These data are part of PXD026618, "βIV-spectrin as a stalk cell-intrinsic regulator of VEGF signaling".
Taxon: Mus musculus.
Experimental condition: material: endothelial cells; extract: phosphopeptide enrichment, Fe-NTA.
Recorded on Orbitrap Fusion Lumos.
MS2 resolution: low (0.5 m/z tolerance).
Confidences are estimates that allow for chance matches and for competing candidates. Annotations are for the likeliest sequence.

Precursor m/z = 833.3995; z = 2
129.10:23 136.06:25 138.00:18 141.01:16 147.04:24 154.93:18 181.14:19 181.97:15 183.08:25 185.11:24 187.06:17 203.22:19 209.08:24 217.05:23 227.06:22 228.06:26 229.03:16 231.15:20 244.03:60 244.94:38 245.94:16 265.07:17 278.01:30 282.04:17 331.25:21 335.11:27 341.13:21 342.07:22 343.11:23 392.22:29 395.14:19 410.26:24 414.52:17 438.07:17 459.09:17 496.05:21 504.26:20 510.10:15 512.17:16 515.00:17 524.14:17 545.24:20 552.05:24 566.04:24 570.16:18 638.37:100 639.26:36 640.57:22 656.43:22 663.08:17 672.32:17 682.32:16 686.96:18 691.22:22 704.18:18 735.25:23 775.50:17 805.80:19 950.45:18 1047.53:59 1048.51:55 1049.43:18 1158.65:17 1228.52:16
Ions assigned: 147.04 y1 +K | 331.25 y3 +SP | 638.37 y6 +PPL | 950.45 y9 +PSQ | 1047.53 y10 +P | 1228.52 y11 +T[Phospho] | 187.06 b2 +GE | 341.13 b4 +GP | 438.07 b5 +P | 129.10 y1-H2O | 227.06 y2-NH3 or b3-NH3 | 244.03 b3 or y2 | 639.26 y6+i
What it could be:
1. GEGPPT[Phospho]PPSQPPLSPK (almost certain)
Elemental formula: C71H113N18O26P; Calculated monoisotopic mass: 1664.7811 Da; Explained intensity: 29%; Bonds covered: 8 of 15; Protein match: Phosphatidylinositol 3,4,5-trisphosphate 5-phosphatase 1 (Inpp5d, Q9ES52); Neutral mass: 1664.784 Da